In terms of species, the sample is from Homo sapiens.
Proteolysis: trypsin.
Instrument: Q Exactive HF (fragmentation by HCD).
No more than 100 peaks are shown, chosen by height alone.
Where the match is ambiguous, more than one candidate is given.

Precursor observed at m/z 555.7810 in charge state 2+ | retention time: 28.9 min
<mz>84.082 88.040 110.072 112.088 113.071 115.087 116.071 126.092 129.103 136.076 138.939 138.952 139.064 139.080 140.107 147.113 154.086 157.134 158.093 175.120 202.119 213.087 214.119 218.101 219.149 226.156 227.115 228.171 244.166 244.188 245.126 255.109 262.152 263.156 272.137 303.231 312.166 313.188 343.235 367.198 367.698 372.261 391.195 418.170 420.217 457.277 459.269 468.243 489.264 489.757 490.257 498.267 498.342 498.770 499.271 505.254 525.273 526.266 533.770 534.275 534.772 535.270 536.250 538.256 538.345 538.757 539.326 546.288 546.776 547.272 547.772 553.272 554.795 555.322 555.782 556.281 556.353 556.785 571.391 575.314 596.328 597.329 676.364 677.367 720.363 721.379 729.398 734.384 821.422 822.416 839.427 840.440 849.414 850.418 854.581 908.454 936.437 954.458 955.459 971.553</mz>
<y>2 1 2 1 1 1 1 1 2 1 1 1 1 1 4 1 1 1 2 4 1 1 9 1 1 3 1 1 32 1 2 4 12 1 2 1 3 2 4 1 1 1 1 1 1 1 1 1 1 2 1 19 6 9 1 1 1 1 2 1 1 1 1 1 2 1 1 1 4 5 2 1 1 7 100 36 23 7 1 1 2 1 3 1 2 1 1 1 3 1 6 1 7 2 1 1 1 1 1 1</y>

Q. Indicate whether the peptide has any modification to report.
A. Yes. The peptide carries the following: propionylation on K5.

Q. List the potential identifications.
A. DRYTK[+56.0262]ESR
Assignment confidence: 0.90
Lower-ranked matches: none in contention

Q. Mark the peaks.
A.
175.120 → y1
262.152 → y2
391.195 → y3
575.314 → y4
676.364 → y5
839.427 → y6
420.217 → y6^2+
498.267 → y7^2+
272.137 → b2
536.250 → b4
720.363 → b5
849.414 → b6
936.437 → b7
158.093 → y1-NH3
245.126 → y2-NH3
821.422 → y6-H2O
489.264 → y7-H2O^2+
489.757 → y7-NH3^2+
255.109 → b2-NH3
418.170 → b3-NH3
88.040 → a1
908.454 → a7
546.776 → prec-H2O^2+
547.272 → prec-NH3^2+
555.782 → prec^2+
112.088 → imm R-NH3
136.076 → imm Y
263.156 → y2 iso1
490.257 → y7-NH3^2+ iso1
498.770 → y7^2+ iso1
499.271 → y7^2+ iso2
547.772 → prec-NH3^2+ iso1
556.281 → prec^2+ iso1
556.785 → prec^2+ iso2
677.367 → y5 iso1
850.418 → b6 iso1